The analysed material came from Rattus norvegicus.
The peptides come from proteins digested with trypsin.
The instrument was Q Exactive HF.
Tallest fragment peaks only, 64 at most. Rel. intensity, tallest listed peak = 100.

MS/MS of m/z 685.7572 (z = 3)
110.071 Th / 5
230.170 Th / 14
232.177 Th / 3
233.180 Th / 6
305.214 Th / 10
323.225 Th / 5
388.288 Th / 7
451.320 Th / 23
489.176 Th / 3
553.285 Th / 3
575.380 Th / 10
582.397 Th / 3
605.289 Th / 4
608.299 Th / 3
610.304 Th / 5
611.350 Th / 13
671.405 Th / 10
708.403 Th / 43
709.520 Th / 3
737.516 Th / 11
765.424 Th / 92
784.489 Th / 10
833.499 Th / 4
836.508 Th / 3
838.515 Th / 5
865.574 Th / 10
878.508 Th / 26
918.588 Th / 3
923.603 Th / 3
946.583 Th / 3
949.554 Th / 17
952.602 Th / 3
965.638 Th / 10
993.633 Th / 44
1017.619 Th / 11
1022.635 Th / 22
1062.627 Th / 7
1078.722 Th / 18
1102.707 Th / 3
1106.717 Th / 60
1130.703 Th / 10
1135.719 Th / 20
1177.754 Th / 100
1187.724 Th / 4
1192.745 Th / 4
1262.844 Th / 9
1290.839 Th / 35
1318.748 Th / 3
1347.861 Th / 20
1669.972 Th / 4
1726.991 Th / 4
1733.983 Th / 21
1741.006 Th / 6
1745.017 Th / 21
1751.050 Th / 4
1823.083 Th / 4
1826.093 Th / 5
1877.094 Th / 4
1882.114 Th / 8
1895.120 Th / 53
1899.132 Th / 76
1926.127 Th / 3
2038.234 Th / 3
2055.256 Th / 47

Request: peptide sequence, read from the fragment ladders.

Precursor neutral mass is 2054.250 Da (m/z 685.7572, charge state 3+).

Series: y; read from: C-terminus; start: water plus a proton (19.018):
y1 451.320: +432.302 = K(+304.21)
y2 611.350: +160.030 = C(+57.02)
y3 708.403: +97.053 = P
y4 765.424: +57.021 = G
y5 878.508: +113.084 = L/I
y6 949.554: +71.046 = A
y7 1062.627: +113.073 = L/I
y9 1318.748: +256.121 = tentatively Q + Q
Delta mass, final y ion to intact peptide (MH+): 736.51 = K(+304.21) with the terminal +304.21

Stepping through the b ions from the N-terminus, beginning from a proton (1.007):
b1 737.516: +736.509 = K(+304.21) with the terminal +304.21
b2 865.574: +128.058 = Q
b3 993.633: +128.059 = Q
b4 1106.717: +113.084 = L/I
b5 1177.754: +71.037 = A
b6 1290.839: +113.085 = L/I
b7 1347.861: +57.022 = G
Last b -> MH+ - H2O (whole peptide): 689.39 = a gap (residues unknown)

With a calculated mass of 2054.249 Da, [+304.2071]-K[+304.2071]QQLAIGPC[+57.0215]K[+304.2071] is the matched peptide. These steps cannot tell L from I.

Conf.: 99%
What each peak is:
ion	m/z
intact tag	305.214
y1	451.320
y2	611.350
y3	708.403
a1	709.520
b1	737.516
y4	765.424
b2	865.574
y5	878.508
y6	949.554
a3	965.638
b3	993.633
y7	1062.627
a4	1078.722
b4	1106.717
b5	1177.754
a6	1262.844
b6	1290.839
y9	1318.748
b7	1347.861
p	2055.256